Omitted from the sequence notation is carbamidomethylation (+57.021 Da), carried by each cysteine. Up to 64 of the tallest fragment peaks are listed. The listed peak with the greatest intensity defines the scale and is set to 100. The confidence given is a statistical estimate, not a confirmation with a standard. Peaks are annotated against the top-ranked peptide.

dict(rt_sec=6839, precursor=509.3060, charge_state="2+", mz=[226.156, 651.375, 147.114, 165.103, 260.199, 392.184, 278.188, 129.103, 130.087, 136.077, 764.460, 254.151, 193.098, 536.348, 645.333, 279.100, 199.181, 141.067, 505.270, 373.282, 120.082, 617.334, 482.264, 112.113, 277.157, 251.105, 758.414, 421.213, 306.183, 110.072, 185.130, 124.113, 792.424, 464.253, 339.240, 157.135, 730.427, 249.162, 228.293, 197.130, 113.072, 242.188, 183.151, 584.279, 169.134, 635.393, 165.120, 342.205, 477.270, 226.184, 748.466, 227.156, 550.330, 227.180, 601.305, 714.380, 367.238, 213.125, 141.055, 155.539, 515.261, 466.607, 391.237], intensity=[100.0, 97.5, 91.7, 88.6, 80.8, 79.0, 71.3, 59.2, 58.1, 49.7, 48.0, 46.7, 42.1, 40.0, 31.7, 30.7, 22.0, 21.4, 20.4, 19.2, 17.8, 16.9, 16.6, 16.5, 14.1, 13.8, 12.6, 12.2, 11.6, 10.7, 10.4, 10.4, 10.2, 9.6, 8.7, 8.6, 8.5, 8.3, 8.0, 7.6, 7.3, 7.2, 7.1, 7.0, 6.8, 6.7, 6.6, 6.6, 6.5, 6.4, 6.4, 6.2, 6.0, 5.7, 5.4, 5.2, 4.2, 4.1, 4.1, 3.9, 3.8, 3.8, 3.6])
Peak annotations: 113.072 (a2) | 129.103 (y1-H2O) | 130.087 (y1-NH3) | 136.077 (imm Y) | 141.067 (b2) | 147.114 (y1) | 169.134 (int. T[Dehydrated]L-CO) | 197.130 (int. T[Dehydrated]L) | 226.156 (a3) | 242.188 (y2-H2O) | 249.162 (int. YL-CO) | 251.105 (int. DY-CO) | 254.151 (b3) | 260.199 (y2) | 277.157 (int. YL) | 279.100 (int. DY) | 339.240 (a4) | 342.205 (int. LLD) | 367.238 (b4) | 373.282 (y3) | 392.184 (int. LDY) | 464.253 (b5-H2O) | 482.264 (b5) | 505.270 (int. LLDY) | 536.348 (y4) | 617.334 (a6) | 645.333 (b6) | 651.375 (y5) | 758.414 (b7) | 764.460 (y6)
Interpretation: GT[Dehydrated]LLDYLLK [85%]; alternatively other [15%]
Modified residues: dehydration on T2
Elemental formula: C49H80N10O13
Calculated monoisotopic mass: 1016.5906 Da
Cleavages seen: 7 of 8
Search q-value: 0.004
Measured neutral mass: 1016.597 Da
Order not fixed by the main ion series: G1-T2

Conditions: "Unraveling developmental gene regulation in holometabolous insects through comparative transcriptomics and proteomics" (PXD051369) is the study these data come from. The sample was obtained from Bombyx mori. Experimental condition: material: whole animal; time: egg, freshly laid (white); stage: egg. The peptides come from proteins digested with trypsin. The instrument in this experiment was Orbitrap Exploris 480; ions were fragmented by HCD.